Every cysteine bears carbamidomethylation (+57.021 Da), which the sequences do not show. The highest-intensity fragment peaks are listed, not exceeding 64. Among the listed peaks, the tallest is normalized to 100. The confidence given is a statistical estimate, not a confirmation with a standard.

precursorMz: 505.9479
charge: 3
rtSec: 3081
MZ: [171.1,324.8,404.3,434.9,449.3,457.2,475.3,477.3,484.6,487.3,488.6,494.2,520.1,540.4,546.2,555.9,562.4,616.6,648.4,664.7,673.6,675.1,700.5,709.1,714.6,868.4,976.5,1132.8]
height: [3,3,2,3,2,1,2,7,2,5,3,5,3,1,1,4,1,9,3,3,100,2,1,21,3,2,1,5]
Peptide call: VANVRPGSSPAVYAK (0.90)
PTMs: none; Calculated mass: 1514.8205 Da; Bonds covered: 6 of 14; Protein match: Aciniform spidroin 1A variant 1 (AcSp1A1, A0A8X6WHC4); Observed mass: 1514.822 Da; Peptide ends: one end was not made by the enzyme; Order taken from the database: P6-S9, P10-K15
Fragment matches: 171.1 b2, 324.8 y6++, 434.9 b9++, 449.3 y13+++, 488.6 y10++, 540.4 b5, 616.6 y12++, 648.4 y6, 673.6 y13++, 709.1 y14++, 976.5 y10, 1132.8 y11

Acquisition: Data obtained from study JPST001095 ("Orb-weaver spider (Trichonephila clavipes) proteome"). The sample derives from Trichonephila clavipes. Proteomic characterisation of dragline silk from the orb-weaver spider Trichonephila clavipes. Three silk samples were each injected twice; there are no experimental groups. Sample details: material: dragline silk. For digestion, trypsin was used. The mass spectrometer used for acquisition was LTQ Orbitrap. Expect fragment mass errors of up to 0.5 m/z.